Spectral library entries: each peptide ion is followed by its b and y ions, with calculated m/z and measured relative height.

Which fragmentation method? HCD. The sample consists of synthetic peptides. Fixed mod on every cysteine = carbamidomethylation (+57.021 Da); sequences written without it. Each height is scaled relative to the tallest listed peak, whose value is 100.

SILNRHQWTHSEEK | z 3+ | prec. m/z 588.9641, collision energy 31
• (147.113,16) y1
• (201.123,22) b2
• (276.155,16) y2
• (361.209,2) b6++
• (425.238,14) b7++
• (492.230,10) y4
• (518.278,4) b8++
• (522.741,2) y8++
• (568.802,6) b9++
• (584.352,4) b5
• (591.270,2) y9++
• (629.289,16) y5
• (637.331,6) b10++
• (669.321,4) y10++
• (680.847,6) b11++
• (721.410,14) b6
• (726.342,28) y11++
• (730.337,14) y6
• (745.368,20) b12++
• (782.884,100) y12++
• (809.890,14) b13++
• (839.426,2) y13++
• (849.469,6) b7
• (916.416,12) y7
• (1136.596,2) b9

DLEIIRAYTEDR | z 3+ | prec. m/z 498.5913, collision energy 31
• (175.119,12) y1
• (229.118,12) b2
• (290.146,11) y2
• (358.161,5) b3
• (419.188,1) y3
• (455.723,5) y7++
• (512.265,16) y8++
• (520.236,3) y4
• (568.807,40) y9++
• (633.328,100) y10++
• (683.299,2) y5
• (754.337,5) y6

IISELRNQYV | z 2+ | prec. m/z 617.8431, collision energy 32
• (118.086,2) y1
• (227.175,16) b2
• (281.150,5) y2
• (314.207,2) b3
• (477.772,1) b8++
• (679.352,5) y5
• (712.435,2) b6
• (792.436,14) y6
• (826.478,2) b7
• (921.479,6) y7
• (954.537,12) b8
• (1008.511,100) y8
• (1117.600,2) b9
• (1121.595,11) y9

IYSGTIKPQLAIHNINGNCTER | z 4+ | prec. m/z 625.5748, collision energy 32
• (175.119,15) y1
• (277.155,38) b2
• (304.162,2) y2
• (405.209,4) y3
• (565.240,6) y4
• (607.770,40) y10++
• (664.312,8) y11++
• (679.283,4) y5
• (693.697,6) y18+++
• (699.831,8) y12++
• (712.704,13) y19+++
• (741.715,100) y20+++
• (756.373,11) y13++
• (796.069,34) y21+++
• (820.402,4) y14++
• (825.472,4) b15++
• (850.347,57) y7
• (868.928,100) y15++
• (932.976,30) y16++
• (963.431,32) y8
• (989.518,6) y17++
• (1077.474,47) y9
• (1172.667,6) b11
• (1214.533,23) y10
• (1327.617,6) y11
• (1398.654,6) y12